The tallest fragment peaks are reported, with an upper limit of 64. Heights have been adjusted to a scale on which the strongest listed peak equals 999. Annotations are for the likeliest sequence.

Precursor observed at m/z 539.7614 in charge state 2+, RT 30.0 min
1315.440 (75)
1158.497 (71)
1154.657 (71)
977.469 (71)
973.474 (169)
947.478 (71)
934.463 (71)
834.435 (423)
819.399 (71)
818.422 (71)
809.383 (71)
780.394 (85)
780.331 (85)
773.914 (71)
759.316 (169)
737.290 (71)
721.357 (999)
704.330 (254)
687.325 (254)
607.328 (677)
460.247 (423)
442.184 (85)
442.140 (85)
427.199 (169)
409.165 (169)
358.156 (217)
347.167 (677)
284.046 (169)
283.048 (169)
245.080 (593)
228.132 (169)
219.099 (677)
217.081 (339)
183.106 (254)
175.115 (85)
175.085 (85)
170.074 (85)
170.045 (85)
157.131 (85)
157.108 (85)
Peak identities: {"y1": 175.115, "y3": 347.167, "y4": 460.247, "y5": 607.328, "y6": 721.357, "y7": 834.435, "b2": 245.080, "b3": 358.156, "y1-H2O": 157.108, "y6-NH3": 704.330, "a2": 217.081, "int. LN": 228.132}
Call: DELNFLGDR
Conf.: 0.99
Bonds covered: 6 of 8 | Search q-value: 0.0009 | From protein: Tetratricopeptide repeat protein 38 (LOC101488574, A0A1S2XKA7) | Position in protein: 288-296 | Observed mass: 1077.508 Da

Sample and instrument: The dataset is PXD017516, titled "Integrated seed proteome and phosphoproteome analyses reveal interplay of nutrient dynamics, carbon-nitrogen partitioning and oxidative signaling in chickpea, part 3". The specimen is from Cicer arietinum. Recorded for this sample: material: seed; extract: TiO2 phosphopeptide enrichment. Proteolysis: trypsin. Source instrument: TripleTOF 6600.